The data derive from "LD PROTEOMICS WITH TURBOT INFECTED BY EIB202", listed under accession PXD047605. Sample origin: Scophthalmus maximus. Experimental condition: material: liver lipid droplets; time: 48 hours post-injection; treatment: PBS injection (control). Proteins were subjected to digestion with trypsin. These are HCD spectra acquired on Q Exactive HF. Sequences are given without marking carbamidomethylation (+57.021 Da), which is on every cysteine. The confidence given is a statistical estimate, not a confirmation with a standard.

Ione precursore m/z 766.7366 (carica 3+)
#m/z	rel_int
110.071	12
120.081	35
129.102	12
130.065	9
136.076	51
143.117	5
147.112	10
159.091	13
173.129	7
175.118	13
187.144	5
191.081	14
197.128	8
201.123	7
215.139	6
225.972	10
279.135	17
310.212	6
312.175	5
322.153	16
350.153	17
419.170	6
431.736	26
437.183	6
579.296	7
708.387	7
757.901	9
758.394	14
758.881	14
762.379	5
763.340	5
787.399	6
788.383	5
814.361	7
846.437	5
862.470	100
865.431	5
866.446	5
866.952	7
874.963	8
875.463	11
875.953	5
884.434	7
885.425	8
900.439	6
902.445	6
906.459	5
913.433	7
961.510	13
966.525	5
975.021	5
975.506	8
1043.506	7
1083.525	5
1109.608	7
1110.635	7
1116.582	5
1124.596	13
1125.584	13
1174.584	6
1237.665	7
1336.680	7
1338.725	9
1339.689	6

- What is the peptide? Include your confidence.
    YWSIGPQQTLYVPGPWLHR (confidence 0.90)

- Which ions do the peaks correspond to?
  110.071 Imm-H; 136.076 Imm-Y; 159.091 Imm-W; 173.129 int. SI-CO; 175.118 y1; 187.144 int. TL-CO; 197.128 int. VP; 201.123 int. SI; 215.139 int. TL; 312.175 y2; 322.153 a2; 350.153 b2; 419.170 b3-H2O; 431.736 y7++; 437.183 b3; 708.387 y5; 862.470 y7; 866.446 y15-NH3++; 866.952 y15-NH3++ M+1; 874.963 y15++; 875.463 y15++ M+1; 975.021 y17++; 1124.596 y9; 1174.584 b10; 1237.665 y10; 1338.725 y11

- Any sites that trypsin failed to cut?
  There are none.

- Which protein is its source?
  Beta-galactosidase (glb1l2, A0A8D3CUX2), residues 616 to 634; it is shared, with other genes numbering 1.